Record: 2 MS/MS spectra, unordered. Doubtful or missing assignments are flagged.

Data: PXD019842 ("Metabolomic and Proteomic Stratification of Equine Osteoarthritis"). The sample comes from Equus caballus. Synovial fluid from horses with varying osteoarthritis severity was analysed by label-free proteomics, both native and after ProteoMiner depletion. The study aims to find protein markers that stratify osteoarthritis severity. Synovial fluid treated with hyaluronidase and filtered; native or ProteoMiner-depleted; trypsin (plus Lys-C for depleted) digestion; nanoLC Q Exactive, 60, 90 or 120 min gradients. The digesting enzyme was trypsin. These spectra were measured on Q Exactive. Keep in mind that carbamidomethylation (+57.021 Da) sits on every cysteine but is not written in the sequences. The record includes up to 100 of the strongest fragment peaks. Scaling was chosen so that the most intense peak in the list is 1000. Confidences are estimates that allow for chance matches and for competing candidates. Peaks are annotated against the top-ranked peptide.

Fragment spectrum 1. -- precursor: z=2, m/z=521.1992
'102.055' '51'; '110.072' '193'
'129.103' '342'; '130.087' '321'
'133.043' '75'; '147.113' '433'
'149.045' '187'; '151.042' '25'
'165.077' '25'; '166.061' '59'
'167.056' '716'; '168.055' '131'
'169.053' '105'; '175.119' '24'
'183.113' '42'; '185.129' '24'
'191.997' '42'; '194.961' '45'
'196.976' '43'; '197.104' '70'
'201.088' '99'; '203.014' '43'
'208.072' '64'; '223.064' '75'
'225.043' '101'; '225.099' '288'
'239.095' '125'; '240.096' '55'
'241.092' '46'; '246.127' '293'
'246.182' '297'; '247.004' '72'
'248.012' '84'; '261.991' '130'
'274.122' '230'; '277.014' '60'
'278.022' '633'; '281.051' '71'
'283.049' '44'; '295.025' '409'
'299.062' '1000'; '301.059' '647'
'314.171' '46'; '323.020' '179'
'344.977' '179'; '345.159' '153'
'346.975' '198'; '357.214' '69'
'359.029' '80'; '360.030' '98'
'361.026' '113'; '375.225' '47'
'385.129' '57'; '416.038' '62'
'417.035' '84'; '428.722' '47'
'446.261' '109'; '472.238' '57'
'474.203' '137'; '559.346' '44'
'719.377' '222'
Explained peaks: nothing assigned
Proposed peptides: no confident match

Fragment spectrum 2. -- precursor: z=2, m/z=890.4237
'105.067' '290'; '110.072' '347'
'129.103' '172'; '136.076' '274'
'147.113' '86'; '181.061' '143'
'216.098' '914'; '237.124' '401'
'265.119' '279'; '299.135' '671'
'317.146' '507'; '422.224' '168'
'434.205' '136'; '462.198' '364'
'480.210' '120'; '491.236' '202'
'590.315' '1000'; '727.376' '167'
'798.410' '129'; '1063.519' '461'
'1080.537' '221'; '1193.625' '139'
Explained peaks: nothing assigned
Proposed peptides: no peptide assigned